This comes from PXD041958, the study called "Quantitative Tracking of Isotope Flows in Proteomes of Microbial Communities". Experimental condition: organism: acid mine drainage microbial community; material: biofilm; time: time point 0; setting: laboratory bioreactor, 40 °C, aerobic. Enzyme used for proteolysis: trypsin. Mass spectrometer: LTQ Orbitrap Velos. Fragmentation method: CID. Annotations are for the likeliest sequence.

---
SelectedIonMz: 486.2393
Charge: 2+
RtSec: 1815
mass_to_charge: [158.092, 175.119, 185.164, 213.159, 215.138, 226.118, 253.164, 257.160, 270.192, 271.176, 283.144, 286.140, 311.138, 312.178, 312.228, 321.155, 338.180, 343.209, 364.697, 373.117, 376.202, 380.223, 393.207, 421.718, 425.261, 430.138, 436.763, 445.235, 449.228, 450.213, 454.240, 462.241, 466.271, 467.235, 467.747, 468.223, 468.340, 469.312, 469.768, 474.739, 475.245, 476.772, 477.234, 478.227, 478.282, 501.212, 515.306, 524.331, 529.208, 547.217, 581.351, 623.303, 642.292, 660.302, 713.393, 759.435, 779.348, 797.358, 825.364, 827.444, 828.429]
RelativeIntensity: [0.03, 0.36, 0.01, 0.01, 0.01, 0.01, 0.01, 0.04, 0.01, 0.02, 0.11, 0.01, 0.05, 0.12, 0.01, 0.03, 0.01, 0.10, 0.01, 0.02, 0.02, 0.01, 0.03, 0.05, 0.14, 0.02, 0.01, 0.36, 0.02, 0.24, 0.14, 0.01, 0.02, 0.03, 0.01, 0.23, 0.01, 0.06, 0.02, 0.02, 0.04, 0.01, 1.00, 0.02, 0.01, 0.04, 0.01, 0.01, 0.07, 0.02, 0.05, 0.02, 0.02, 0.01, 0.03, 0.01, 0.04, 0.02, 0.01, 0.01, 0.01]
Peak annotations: 477.234 parent-H2O++, 175.119 y1, 425.261 y3, 454.240 parent-CH4SO++, 312.178 y2, 529.208 b6-H2O, 421.718 y8++, 581.351 y5, 779.348 b8-H2O, 158.092 y1-NH3, 393.207 y7++, 797.358 b8, 430.138 b5-H2O, 373.117 b4-H2O, 642.292 b7-H2O, 547.217 b6, 213.159 internal-VI, 185.164 internal-VI-CO, 364.697 y6++, 524.331 y4, 660.302 b7
Likeliest peptide: EGGM[+15.9949]GVIHR (very high)
Mods: oxidation on M4
Monoisotopic mass: 970.4654 Da
Explained intensity: 56%
Bond coverage: 8 of 8
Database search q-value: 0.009